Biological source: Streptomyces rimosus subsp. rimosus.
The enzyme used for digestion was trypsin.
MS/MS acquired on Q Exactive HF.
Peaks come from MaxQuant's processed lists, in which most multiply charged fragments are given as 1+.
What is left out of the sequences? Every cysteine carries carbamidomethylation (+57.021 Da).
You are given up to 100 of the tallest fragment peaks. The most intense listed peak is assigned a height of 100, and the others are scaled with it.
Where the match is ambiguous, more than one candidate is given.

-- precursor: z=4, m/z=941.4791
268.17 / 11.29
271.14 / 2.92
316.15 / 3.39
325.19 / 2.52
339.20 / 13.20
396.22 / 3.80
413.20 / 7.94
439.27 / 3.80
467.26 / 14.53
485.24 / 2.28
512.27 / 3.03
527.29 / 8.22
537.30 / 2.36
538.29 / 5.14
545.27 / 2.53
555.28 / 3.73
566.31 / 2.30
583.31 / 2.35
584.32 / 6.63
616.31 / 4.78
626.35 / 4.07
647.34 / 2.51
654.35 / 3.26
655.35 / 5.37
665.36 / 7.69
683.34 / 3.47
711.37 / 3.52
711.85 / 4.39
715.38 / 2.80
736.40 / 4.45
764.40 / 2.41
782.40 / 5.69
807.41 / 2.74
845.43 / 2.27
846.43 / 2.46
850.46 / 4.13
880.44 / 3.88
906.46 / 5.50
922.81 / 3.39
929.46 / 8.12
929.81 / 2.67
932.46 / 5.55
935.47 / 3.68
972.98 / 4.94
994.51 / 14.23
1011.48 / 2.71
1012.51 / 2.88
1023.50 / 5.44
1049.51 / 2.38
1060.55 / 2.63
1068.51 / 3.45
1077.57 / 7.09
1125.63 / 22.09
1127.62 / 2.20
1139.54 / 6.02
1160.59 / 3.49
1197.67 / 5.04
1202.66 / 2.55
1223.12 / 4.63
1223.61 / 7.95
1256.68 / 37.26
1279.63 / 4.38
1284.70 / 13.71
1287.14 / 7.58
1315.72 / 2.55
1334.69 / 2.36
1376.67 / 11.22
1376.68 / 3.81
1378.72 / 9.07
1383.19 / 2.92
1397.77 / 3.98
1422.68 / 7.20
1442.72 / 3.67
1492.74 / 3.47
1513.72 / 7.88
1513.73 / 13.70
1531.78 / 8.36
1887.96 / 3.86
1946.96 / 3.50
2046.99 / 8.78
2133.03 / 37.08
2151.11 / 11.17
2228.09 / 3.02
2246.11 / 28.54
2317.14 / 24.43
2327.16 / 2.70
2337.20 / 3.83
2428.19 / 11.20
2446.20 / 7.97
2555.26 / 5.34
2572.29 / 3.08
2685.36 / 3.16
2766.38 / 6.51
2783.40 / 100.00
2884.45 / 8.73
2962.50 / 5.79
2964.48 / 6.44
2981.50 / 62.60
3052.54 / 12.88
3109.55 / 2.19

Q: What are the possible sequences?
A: TDVPVAAGAPTPLQQALSTGQFVHGQDGLGGHAGPPSAR [99%]

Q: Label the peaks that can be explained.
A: 268.17 internal PVA | 271.14 internal AAGA | 316.15 b3 | 339.20 internal PLQ | 396.22 internal PVAAG | 413.20 b4 | 467.26 internal PLQQ | 512.27 b5 | 527.29 y5 | 537.30 internal PTPLQ | 566.31 y6-18 | 583.31 b6 | 584.32 y6 | 626.35 a7 | 654.35 b7 | 655.35 y7 | 665.36 internal PTPLQQ | 711.37 b8 | 764.40 b9-18 | 782.40 b9 | 880.44 y18^2 | 906.46 y10 | 935.47 y19-18^2 | 972.98 y20^2 | 994.51 y30^3 | 1023.50 y21^2 | 1060.55 b33^3 | 1077.57 b12 | 1287.14 y26^2 | 1334.69 y27-18^2 | 1376.67 y15 | 1383.19 y28-18^2 | 1442.72 y29^2 | 1513.73 y16 | 2133.03 y22 | 2151.11 b22 | 2228.09 y23-18 | 2246.11 y23 | 2317.14 y24 | 2428.19 y25-17 | 2766.38 y28-17 | 2783.40 y28 | 2884.45 y29 | 2964.48 y30-17 | 2981.50 y30 | 3052.54 y31 | 3109.55 y32